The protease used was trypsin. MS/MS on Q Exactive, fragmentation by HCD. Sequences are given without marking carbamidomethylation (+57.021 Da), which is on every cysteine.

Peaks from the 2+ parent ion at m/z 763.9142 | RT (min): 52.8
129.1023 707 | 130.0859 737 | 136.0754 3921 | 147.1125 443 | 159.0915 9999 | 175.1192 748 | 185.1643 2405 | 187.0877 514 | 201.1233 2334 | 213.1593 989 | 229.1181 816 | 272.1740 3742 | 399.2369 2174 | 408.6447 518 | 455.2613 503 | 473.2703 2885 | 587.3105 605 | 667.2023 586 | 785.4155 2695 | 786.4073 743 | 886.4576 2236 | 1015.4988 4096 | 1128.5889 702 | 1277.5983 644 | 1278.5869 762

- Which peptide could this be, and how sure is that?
  LVWIETPTNPTQK
Confidence: 99%

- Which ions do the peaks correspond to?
  * 159.09 = imm W
* 1015.50 = y9
* 473.27 = y4
* 785.42 = y7
* 185.16 = a2
* 886.46 = y8
* 399.24 = b3
* 213.16 = b2
* 130.09 = y1-17
* 129.10 = y1-18
* 1128.59 = y10
* 587.31 = y5
* 455.26 = y4-18
* 147.11 = y1

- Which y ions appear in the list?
  y1, y4, y5, y7, y8, y9 and y10.